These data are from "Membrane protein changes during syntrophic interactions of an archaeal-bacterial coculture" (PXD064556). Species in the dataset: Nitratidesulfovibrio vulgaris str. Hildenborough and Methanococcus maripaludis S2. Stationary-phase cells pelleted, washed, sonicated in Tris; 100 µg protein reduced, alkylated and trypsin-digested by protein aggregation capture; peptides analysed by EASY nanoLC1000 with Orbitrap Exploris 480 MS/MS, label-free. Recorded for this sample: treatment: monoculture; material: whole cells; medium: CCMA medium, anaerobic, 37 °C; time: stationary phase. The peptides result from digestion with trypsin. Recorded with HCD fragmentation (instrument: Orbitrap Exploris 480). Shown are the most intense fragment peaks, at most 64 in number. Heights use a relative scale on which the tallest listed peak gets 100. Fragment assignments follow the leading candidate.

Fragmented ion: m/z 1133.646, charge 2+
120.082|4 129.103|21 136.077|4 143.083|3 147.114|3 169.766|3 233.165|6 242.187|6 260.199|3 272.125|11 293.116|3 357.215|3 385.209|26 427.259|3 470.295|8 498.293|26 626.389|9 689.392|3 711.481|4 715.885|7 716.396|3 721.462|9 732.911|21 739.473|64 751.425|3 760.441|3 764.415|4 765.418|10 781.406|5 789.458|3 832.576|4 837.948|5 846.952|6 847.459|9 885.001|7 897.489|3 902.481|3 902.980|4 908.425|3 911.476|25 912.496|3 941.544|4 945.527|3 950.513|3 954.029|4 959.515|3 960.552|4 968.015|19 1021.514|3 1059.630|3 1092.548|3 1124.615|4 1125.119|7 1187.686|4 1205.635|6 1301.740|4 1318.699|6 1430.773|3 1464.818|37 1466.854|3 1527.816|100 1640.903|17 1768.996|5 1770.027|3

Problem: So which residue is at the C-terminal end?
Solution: It is arginine (R).

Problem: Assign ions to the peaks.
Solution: 689.39 = y7, 760.44 = y8, 847.46 = y9, 960.55 = y10, 1059.63 = y11, 1187.69 = y12, 1430.77 = y14, 715.89 = y14++, 1527.82 = y15, 764.42 = y15++, 1640.90 = y16, 1769.00 = y17, 885.00 = y17++, 941.54 = y18++, 143.08 = b2, 272.13 = b3, 385.21 = b4, 498.29 = b5, 626.39 = b6, 739.47 = b7, 789.46 = b15++, 721.46 = b7-H2O, 357.22 = a4, 470.30 = a5, 711.48 = a7, 242.19 = LK internal, 427.26 = AELL internal

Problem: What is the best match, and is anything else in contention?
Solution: AAELLKIPENQVLSASTGVIGR
Certainty: secure

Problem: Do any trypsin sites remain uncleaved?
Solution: Uncut after K6; total 1.